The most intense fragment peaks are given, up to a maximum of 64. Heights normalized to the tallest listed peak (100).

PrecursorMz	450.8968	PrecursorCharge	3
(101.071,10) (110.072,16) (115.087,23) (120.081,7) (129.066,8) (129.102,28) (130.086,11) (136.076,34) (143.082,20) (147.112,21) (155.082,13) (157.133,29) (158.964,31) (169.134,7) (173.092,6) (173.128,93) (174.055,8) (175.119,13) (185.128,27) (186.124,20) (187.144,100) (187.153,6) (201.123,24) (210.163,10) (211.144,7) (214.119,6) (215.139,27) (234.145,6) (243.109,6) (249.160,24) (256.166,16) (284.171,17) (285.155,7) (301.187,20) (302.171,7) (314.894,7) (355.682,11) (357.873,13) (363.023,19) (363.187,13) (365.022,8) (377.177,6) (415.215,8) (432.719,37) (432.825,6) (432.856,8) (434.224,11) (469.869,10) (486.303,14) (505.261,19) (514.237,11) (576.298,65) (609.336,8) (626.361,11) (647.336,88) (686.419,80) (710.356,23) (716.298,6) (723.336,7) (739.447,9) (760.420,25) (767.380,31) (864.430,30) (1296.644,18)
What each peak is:
175.119,y_1 +R
377.177,y_3 +SD
514.237,y_4 +H
710.356,y_6 +PV
355.682,y_6^2+
767.380,y_7 +G
864.430,y_8 +P
432.719,y_8^2+
201.123,b_2 +SI
173.128,a_2
110.072,imm H
First choice: SIATNPGPVHSDR (0.99)
Theoretical neutral mass: 1349.6688 Da
From protein: Glucose/ribitol dehydrogenase family protein (sdr-1, A0A060HH82)
Protein positions: 195-207

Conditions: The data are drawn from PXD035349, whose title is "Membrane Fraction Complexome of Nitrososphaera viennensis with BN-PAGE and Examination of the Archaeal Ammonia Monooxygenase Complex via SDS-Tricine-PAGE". Taxonomy: Nitrososphaera viennensis EN76. Sample details: strain: EN76; material: membrane fraction; medium: freshwater medium with ammonium chloride and pyruvate; setting: continuous bioreactor culture; extract: n-dodecyl-beta-D-maltoside solubilised membrane proteins, gel bands. Protease used: trypsin. Instrument used: Q Exactive HF. Processing: isotope clusters collapsed and converted to charge 1; other peaks left as measured.